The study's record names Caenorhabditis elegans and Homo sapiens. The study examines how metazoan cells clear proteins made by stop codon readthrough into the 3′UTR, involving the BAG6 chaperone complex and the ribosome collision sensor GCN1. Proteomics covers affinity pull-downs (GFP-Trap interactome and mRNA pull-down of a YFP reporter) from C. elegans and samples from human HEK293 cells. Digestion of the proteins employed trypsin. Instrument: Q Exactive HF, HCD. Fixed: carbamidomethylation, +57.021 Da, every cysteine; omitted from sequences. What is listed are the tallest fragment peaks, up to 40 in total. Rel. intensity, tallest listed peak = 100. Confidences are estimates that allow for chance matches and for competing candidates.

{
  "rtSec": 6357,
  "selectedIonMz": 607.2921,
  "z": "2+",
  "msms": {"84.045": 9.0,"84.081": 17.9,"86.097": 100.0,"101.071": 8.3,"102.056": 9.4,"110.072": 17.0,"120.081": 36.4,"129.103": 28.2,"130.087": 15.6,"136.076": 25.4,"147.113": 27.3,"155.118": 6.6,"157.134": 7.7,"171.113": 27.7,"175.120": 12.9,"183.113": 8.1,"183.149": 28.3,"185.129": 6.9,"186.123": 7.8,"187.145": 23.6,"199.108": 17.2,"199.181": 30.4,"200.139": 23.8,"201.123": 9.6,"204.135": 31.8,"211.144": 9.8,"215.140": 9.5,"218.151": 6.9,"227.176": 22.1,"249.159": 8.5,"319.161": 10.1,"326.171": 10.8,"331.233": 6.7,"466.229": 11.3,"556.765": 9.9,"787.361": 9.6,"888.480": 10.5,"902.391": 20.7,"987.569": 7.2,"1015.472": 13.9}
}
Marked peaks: 147.113 is y1 +K, 204.135 is y2 +G, 319.161 is y3 +D, 466.229 is y4 +F, 787.361 is y7 +SSF, 902.391 is y8 +D, 1015.472 is y9 +L, 556.765 is y10++ +P, 199.108 is b2 +TP, 129.103 is y1-H2O, 130.087 is y1-NH3, 186.123 is y2-H2O, 171.113 is a2, 183.149 is int. PL-CO, 211.144 is int. PL, 326.171 is int. PLD, 84.081 is imm(K-NH3), 86.097 is imm(L/I), 120.081 is imm(F)
Top hit: TPLDSSFFDGK 0.99
Precursor error: +2.8 ppm | Bonds covered: 8 of 10 | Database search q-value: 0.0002 | Residues the ladder does not order: S5-F7